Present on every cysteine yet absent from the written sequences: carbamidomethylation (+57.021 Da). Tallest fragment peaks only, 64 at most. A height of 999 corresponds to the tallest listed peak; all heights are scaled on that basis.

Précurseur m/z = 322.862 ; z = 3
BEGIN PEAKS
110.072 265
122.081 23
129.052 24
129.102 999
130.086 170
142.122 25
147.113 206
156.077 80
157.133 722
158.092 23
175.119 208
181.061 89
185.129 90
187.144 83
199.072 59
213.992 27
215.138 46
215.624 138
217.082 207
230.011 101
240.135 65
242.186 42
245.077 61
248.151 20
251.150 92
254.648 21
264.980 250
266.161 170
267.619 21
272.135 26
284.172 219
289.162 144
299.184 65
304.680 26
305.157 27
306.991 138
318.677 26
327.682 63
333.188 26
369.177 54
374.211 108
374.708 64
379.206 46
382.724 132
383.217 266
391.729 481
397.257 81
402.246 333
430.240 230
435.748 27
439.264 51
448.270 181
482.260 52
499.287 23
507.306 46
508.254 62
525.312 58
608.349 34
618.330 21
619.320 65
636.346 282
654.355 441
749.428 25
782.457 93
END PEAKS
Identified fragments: 110.072 immonium H; 129.102 y1-H2O; 130.086 y1-NH3; 147.113 y1; 157.133 a2; 185.129 b2; 242.186 int. IK; 251.150 int. LH; 254.648 y4-NH3^2; 266.161 y2-H2O; 284.172 y2; 299.184 y7^3; 318.677 y5-H2O^2; 327.682 y5^2; 379.206 int. QLH; 382.724 y6-H2O^2; 383.217 y6-NH3^2; 391.729 y6^2; 397.257 y3; 439.264 y7-H2O^2; 448.270 y7^2; 499.287 int. IKEQ; 507.306 y4-H2O; 508.254 int. EQLH; 525.312 y4; 636.346 y5-H2O; 654.355 y5; 782.457 y6
Proposed sequence: AIKEQLHK
Certainty: 99%
Other candidates: -
Share of listed intensity explained: 65%
Backbone bonds with an ion: 7 of 7
From protein: Nuclear distribution protein nudE-like 1 (NDEL1, Q9GZM8)
Protein positions: 106-113
Taxon: Homo sapiens
Observed mass: 965.564 Da
Order not shown by the fragments: none

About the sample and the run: The specimen is from Homo sapiens. Digestion enzyme: trypsin. Dissociation method: HCD.